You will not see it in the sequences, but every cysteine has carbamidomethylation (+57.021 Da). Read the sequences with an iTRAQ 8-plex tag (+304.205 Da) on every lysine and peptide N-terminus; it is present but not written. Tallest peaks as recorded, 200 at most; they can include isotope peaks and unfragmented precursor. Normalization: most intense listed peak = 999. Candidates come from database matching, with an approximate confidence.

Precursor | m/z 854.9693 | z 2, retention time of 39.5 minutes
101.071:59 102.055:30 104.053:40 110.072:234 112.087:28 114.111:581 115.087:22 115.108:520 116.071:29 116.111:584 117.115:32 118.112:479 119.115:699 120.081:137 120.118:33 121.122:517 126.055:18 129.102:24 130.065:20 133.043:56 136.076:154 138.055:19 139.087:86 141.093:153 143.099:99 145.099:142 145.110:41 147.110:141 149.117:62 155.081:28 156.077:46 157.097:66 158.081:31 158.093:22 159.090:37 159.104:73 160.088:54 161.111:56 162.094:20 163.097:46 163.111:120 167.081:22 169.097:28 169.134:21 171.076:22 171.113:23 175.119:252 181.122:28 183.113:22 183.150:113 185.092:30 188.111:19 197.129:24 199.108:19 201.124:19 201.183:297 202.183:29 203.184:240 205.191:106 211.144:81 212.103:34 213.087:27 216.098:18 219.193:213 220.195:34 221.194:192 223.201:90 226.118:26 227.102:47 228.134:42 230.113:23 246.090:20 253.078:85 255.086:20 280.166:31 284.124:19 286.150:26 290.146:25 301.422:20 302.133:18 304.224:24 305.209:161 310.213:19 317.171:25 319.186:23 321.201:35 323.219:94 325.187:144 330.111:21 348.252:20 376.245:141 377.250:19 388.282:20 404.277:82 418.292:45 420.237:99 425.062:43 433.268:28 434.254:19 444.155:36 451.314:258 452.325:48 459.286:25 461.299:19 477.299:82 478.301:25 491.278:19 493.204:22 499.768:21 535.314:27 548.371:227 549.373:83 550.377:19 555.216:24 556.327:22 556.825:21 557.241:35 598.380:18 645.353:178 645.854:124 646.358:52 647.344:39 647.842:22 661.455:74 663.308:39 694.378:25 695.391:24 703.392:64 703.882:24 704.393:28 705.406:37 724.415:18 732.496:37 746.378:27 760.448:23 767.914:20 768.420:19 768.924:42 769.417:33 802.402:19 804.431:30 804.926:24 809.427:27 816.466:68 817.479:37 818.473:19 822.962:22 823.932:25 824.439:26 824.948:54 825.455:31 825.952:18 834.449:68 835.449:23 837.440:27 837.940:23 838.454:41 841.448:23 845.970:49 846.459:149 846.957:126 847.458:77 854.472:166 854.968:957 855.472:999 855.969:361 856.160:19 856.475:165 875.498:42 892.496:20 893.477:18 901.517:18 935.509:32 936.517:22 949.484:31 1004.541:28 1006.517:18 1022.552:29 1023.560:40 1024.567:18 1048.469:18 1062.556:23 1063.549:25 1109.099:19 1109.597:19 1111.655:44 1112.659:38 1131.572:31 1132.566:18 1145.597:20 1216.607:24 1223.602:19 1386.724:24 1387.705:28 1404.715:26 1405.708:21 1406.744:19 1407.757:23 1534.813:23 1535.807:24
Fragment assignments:
ion	m/z
y1 +R	175.12
y6	705.41
y7 +E	834.45
y8 +D	949.48
y11^2 +ALR	645.35
b1 +D	420.24
b2 +A	491.28
b5 +LRD	875.50
b6 +E	1004.54
b9^2 +AAF	647.34
b10 +L	1406.74
b10^2	703.88
b11 +Q	1534.81
b11^2	767.91
y1-17	158.09
y2-17	286.15
prec-18^2	845.97
prec-17^2	846.46
prec^2	854.97
immonium Q	101.07
immonium E	102.06
immonium R-17	112.09
tag reporter	114.11
tag reporter	115.11
tag reporter	116.11
tag reporter	117.12
tag reporter	118.11
tag reporter	119.12
tag reporter	120.12
tag reporter	121.12
y11^2+i	645.85
y11^2+2i	646.36
b9^2+i	647.84
b11^2+i	768.42
y7+i	835.45
prec-17^2+i	846.96
prec-17^2+2i	847.46
prec^2+i	855.47
prec^2+2i	855.97
prec^2+3i	856.48
b10+i	1407.76
b11+i	1535.81
Candidate sequences:
* DALRDEAAFLQR (90%)
Modified residues: only the fixed ones; Molecular formula: C67[13C]7H121N22[15N]O23; Calculated mass: 1707.9211 Da; Matched intensity: 49%; From protein: dynamin GTPase (C7M84_010850, A0A423T315); Position in protein: 589-600; Organism: Penaeus vannamei; Precursor neutral mass: 1707.924 Da; Residues whose order the peaks leave open: L3-R4, A7-F9

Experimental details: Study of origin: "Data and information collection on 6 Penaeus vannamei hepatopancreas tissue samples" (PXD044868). Organism: Penaeus vannamei. Recorded for this sample: material: hepatopancreas; treatment: white spot syndrome virus infection; time: 12 h post infection. Proteolytic enzyme: trypsin. Spectra from Q Exactive HF.